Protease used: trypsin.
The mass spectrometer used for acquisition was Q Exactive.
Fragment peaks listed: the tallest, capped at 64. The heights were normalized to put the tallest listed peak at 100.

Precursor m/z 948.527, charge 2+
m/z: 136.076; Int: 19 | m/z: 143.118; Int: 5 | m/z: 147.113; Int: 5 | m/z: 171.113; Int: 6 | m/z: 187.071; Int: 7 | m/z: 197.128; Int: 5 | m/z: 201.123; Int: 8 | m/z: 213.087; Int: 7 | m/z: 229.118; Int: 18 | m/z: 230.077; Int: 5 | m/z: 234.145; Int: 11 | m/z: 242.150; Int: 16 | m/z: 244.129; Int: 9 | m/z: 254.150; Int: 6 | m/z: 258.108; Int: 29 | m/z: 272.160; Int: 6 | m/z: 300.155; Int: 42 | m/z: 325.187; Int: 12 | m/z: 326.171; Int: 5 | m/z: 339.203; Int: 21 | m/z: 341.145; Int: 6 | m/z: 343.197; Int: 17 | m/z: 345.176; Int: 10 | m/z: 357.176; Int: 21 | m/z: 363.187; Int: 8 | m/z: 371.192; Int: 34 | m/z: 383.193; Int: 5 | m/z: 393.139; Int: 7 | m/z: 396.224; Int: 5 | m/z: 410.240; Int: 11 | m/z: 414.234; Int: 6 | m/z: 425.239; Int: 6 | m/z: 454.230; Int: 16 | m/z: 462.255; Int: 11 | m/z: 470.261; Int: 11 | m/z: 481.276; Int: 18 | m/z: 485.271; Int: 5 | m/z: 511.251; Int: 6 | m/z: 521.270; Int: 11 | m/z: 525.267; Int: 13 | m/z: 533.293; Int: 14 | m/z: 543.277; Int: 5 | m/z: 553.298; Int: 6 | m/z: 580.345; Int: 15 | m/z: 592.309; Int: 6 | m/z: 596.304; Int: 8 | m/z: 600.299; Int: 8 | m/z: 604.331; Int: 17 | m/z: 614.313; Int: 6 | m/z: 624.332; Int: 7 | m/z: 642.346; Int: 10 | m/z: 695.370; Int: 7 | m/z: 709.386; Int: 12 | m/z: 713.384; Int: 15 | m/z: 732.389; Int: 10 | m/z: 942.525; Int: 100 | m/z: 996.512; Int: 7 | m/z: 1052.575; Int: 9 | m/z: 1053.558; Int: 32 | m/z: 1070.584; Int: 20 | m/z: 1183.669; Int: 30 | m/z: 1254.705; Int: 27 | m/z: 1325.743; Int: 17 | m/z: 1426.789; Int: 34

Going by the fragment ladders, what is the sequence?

Precursor at m/z 948.527 and 2+, hence neutral mass 1895.039 Da.

Starting from water plus a proton (19.018), the y series reads from the C-terminus:
y1 147.113: +128.095 = K
y2 234.145: +87.032 = S
y3 363.187: +129.042 = E
y4 462.255: +99.068 = V
y5 533.293: +71.038 = A
y6 604.331: +71.038 = A
y7 732.389: +128.058 = Q
y9 942.525: +210.136 = maybe L/I + P; order not shown
y10 1070.584: +128.059 = Q
y11 1183.669: +113.085 = L/I
y12 1254.705: +71.036 = A
y13 1325.743: +71.038 = A
y14 1426.789: +101.046 = T
MH+ - last y ion: 469.26 = an unassigned stretch

b series, read from the N-terminus, starting from a proton (1.007):
b2 229.118: +228.111 = maybe D + L/I, or E + V, or M + P; order not shown
b3 300.155: +71.037 = A
b4 371.192: +71.037 = A
b5 470.261: +99.069 = V
b7 642.346: +172.085 = maybe A + T; order not shown
b8 713.384: +71.038 = A

What the steps support is [228.111]AAVTAALQ[210.136]QAAVESK; they leave the rest open. I and L are not distinguished.

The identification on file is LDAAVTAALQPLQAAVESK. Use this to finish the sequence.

- LD: calculated 228.111, observed 228.111
- PL: calculated 210.137, observed 210.136
The whole peptide comes to 1895.036 Da, against 1895.039 measured.

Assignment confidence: 99%
What each peak is: [(143.118, "int AV-CO"), (147.113, "y1"), (171.113, "int AV"), (187.071, "int DA"), (201.123, "a2"), (229.118, "b2"), (234.145, "y2"), (242.150, "int LQ"), (244.129, "int TAA"), (258.108, "int DAA"), (272.160, "a3"), (300.155, "b3"), (339.203, "int LQP"), (343.197, "a4"), (345.176, "y3-H2O"), (357.176, "int DAAV"), (363.187, "y3"), (371.192, "b4"), (410.240, "int ALQP"), (462.255, "y4"), (470.261, "b5"), (481.276, "int PLQAA"), (533.293, "y5"), (553.298, "b6-H2O"), (580.345, "int PLQAAV"), (604.331, "y6"), (624.332, "b7-H2O"), (642.346, "b7"), (695.370, "b8-H2O"), (713.384, "b8"), (732.389, "y7"), (942.525, "y9"), (1052.575, "y10-H2O"), (1053.558, "y10-NH3"), (1070.584, "y10"), (1183.669, "y11"), (1254.705, "y12"), (1325.743, "y13"), (1426.789, "y14")]